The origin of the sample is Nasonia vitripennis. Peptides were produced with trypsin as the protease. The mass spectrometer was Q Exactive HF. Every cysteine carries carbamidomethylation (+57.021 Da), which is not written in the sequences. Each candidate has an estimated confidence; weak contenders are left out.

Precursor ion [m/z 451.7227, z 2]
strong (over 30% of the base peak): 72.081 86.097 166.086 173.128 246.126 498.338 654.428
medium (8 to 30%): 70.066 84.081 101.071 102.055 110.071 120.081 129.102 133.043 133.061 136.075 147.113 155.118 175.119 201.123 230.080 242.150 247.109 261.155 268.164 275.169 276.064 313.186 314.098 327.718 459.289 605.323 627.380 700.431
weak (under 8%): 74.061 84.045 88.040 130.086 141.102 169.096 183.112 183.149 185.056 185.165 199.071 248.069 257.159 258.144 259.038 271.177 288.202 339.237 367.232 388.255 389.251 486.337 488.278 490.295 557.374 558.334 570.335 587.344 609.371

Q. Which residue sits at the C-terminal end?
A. Arginine, symbol R.

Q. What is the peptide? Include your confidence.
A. DCEPILR
Est. probability: 0.95
Runners-up: none

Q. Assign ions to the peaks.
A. 70.066 = imm. P | 84.045 = imm. E-18 | 86.097 = imm. L/I | 88.040 = a1 | 102.055 = imm. E | 133.043 = imm. C(cam) | 175.119 = y1 | 248.069 = a2 | 271.177 = y2-17 | 276.064 = b2 | 288.202 = y2 | 498.338 = y4 | 609.371 = y5-18 | 627.380 = y5

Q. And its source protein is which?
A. Uncharacterized protein (A0A7M7GLF6), residues 434 to 440.